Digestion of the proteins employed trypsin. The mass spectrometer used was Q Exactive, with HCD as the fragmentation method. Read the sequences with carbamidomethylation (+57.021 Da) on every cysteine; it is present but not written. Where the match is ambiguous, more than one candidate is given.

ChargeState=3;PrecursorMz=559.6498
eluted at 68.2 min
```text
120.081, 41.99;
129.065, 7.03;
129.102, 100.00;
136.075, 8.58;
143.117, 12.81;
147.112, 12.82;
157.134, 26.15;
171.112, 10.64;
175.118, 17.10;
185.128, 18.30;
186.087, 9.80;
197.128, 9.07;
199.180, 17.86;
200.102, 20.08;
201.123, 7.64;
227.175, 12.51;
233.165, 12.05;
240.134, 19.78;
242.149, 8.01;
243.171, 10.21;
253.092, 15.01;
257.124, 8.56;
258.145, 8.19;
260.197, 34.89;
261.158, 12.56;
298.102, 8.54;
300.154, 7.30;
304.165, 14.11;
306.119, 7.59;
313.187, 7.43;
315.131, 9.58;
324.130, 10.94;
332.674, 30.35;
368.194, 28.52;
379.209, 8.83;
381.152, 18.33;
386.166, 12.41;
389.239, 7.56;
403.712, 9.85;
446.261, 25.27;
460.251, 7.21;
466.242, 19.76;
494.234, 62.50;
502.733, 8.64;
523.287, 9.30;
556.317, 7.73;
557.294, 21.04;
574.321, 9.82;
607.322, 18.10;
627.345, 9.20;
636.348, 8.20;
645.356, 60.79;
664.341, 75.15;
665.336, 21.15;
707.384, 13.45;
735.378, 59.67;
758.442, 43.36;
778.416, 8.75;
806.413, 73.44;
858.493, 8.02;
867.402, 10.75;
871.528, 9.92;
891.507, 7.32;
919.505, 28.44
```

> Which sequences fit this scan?
#1 HDAGLLGAALLAQGEKL: 99%

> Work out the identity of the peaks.
260.197: y2, 389.239: y3, 446.261: y4, 574.321: y5, 645.356: y6, 758.442: y7, 871.528: y8, 253.092: b2, 324.130: b3, 381.152: b4, 494.234: b5, 607.322: b6, 304.165: b6++, 664.341: b7, 332.674: b7++, 735.378: b8, 368.194: b8++, 806.413: b9, 403.712: b9++, 919.505: b10, 460.251: b10++, 243.171: y2-NH3, 557.294: y5-NH3, 627.345: y6-H2O, 306.119: b3-H2O, 636.348: b14-NH3++, 466.242: a5, 707.384: a8, 778.416: a9, 891.507: a10, 129.065: internal AG, 143.117: internal GL-CO, 157.134: internal AL-CO, 171.112: internal GL, 185.128: internal AL, 186.087: internal QG, 199.180: internal LL-CO, 200.102: internal AQ, 227.175: internal LL, 240.134: internal EK-H2O, 242.149: internal AGL, 257.124: internal AQG, 258.145: internal EK, 313.187: internal LAQ, 315.131: internal QGE, 386.166: internal AQGE

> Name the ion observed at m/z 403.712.
m/z 403.712 is labelled b9++, which refers to the first 9 residues (HDAGLLGAA), charge 2+.

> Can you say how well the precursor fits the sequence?
Theoretical m/z = 559.6492, thus error = +1.1 ppm.

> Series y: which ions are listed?
y2, y3, y4, y5, y6, y7 and y8.